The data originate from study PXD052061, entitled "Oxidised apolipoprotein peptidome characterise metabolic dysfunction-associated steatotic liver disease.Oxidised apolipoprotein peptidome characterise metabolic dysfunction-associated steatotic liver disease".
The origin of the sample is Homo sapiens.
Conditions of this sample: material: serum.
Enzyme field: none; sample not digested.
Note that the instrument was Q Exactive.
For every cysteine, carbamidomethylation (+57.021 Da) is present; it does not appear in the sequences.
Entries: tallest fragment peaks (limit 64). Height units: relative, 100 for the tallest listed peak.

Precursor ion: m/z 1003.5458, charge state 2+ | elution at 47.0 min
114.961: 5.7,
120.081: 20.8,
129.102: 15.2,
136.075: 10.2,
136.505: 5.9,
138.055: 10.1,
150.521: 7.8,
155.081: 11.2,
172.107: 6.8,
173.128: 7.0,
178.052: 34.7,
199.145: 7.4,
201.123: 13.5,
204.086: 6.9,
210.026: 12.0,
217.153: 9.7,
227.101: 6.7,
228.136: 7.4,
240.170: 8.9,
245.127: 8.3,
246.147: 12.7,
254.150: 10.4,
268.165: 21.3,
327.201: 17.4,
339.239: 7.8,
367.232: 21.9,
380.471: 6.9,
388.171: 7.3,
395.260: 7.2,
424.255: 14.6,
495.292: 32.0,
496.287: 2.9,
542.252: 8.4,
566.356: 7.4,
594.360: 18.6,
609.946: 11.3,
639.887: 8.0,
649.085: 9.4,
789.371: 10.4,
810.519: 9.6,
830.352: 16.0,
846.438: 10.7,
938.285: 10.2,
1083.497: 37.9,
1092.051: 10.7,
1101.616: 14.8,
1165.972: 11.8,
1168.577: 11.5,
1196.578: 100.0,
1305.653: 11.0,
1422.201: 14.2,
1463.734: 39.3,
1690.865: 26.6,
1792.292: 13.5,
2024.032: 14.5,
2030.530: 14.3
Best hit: KEGEEADAPGVIPGIVGAVVV
Confidence: 90%
Close rivals: none found
Modified residues: none
Elemental formula: C89H148N22O30
Calculated mass: 2005.0732 Da
Explained intensity: 48%
Cleavages seen: 6 of 20
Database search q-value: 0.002
Source protein: CD99 antigen (CD99, P14209)
Location: 116-136
Measured neutral mass: 2005.077 Da
Interpreted peaks: y2-H2O = 199.15; y2 = 217.15; internal VGA = 228.14; internal PGV = 254.15; internal IPG = 268.17; internal GIVG = 327.20; internal PGVI = 367.23; internal PGIVG = 424.26; internal PGIVGA = 495.29; b11^2 = 542.25; y9 = 810.52; b8 = 830.35; b11 = 1083.50; a12 = 1168.58; b12 = 1196.58; b15 = 1463.73; b18 = 1690.87